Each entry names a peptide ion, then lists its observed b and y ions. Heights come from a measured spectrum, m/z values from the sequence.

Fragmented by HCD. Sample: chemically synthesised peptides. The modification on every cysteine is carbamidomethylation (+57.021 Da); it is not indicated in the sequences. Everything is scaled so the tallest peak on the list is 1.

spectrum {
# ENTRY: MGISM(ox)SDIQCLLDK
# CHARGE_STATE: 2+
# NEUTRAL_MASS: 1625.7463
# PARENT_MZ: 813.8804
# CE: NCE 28
peak_mz	Intensity	annotation
147.1128	0.21	y1
189.0692	0.41	b2
262.1397	0.58	y2
302.1533	0.37	b3
375.2238	0.43	y3
389.1853	0.20	b4
488.3079	0.21	y4
536.2207	0.11	b5
619.7914	0.13	y10²⁺
623.2527	0.06	b6
648.3385	0.45	y5
663.3074	0.59	y11²⁺
719.8494	0.21	y12²⁺
738.2797	0.16	b7
748.3602	0.11	y13²⁺
776.3971	0.56	y6
851.3638	0.11	b8
889.4811	0.34	y7
979.4223	0.09	b9
1004.5081	0.37	y8
1091.5402	1.00	y9
1139.4530	0.07	b10
1238.5756	0.40	y10
1252.5370	0.07	b11
1325.6075	0.86	y11
1365.6211	0.05	b12
1480.6481	0.05	b13
1495.7131	0.02	y13
}

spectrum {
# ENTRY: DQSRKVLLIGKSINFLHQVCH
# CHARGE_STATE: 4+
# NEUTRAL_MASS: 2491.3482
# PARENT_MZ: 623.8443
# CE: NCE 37
peak_mz	Intensity	annotation
156.0768	1.00	y1
244.0928	0.03	b2
316.1074	0.07	y2
331.1248	0.01	b3
340.6503	0.04	y5²⁺
357.6983	0.02	b6²⁺
414.2403	0.04	b7²⁺
415.1758	0.04	y3
470.7823	0.03	b8²⁺
480.5786	0.01	y12³⁺
487.2259	0.01	b4
518.2733	0.01	y13³⁺
527.3244	0.01	b9²⁺
527.7480	0.01	y8²⁺
543.2344	0.03	y4
555.9680	0.01	y14³⁺
615.3209	0.03	b5
619.8826	0.01	b11²⁺
627.8060	0.03	y10²⁺
663.3986	0.01	b12²⁺
680.2933	0.07	y5
691.8535	0.01	y11²⁺
693.4005	0.01	b18³⁺
714.3893	0.03	b6
720.3643	0.05	y12²⁺
776.9063	0.02	y13²⁺
793.3774	0.02	y6
827.4734	0.04	b7
833.4483	0.01	y14²⁺
850.4963	0.01	b15²⁺
1053.6415	0.01	b9
1054.4888	0.02	y8
}

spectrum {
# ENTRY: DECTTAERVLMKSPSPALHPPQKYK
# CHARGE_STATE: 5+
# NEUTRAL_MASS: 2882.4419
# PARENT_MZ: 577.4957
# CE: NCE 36
peak_mz	Intensity	annotation
147.1128	0.73	y1
245.0768	0.59	b2
254.1499	0.03	y6³⁺
310.1761	0.26	y2
332.1949	0.08	y5²⁺
380.7213	0.62	y6²⁺
393.5609	0.06	y10³⁺
405.1075	0.07	b3
438.2711	0.11	y3
449.2507	0.16	y7²⁺
454.9225	0.15	y12³⁺
483.9331	0.04	y13³⁺
505.7927	0.03	y8²⁺
541.3113	0.12	y9²⁺
566.3297	0.07	y4
570.3116	0.06	y15³⁺
589.8376	0.60	y10²⁺
633.3537	0.26	y11²⁺
641.0291	0.08	y17³⁺
663.3824	0.29	y5
681.8801	0.34	y12²⁺
725.3961	0.22	y13²⁺
759.7560	0.07	y20³⁺
760.4352	1.00	y6
789.4435	0.06	y14²⁺
793.4386	0.10	y21³⁺
897.4941	0.11	y7
1062.5143	0.06	b19²⁺
1081.6152	0.04	y9
1178.6681	0.04	y10
}